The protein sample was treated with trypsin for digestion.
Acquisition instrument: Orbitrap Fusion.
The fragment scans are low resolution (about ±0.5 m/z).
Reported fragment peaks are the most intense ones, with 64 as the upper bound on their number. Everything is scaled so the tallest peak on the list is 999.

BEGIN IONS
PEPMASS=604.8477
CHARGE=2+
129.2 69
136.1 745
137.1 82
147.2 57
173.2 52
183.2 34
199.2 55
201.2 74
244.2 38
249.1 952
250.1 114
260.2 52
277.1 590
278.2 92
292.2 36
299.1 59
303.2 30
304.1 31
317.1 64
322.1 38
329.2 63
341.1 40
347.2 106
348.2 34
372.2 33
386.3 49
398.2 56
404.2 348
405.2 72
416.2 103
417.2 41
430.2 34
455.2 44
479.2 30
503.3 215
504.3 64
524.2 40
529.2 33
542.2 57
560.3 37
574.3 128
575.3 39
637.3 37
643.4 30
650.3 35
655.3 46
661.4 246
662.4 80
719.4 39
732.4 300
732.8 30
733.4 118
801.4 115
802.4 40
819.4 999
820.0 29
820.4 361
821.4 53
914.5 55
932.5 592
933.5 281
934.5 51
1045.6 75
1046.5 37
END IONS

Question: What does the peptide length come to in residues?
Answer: Residues: 12.

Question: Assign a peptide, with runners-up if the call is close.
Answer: YLISASAVGSLK, probability 0.99

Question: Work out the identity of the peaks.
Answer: y1 at 147.2, a2 at 249.1, y2 at 260.2, b2 at 277.1, y3-H2O at 329.2, y3 at 347.2, b3-H2O at 372.2, y4-H2O at 386.3, y4 at 404.2, y4 isotope at 405.2, y5 at 503.3, y5 isotope at 504.3, y6 at 574.3, y6 isotope at 575.3, y7-H2O at 643.4, y7 at 661.4, y7 isotope at 662.4, y8 at 732.4, y9-H2O at 801.4, y9 at 819.4, y10-H2O at 914.5, y10 at 932.5, y10 isotope at 933.5, y11 at 1045.6, y11 isotope at 1046.5

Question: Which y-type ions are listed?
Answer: y1, y2, y3, y4, y5, y6, y7, y8, y9, y10 and y11.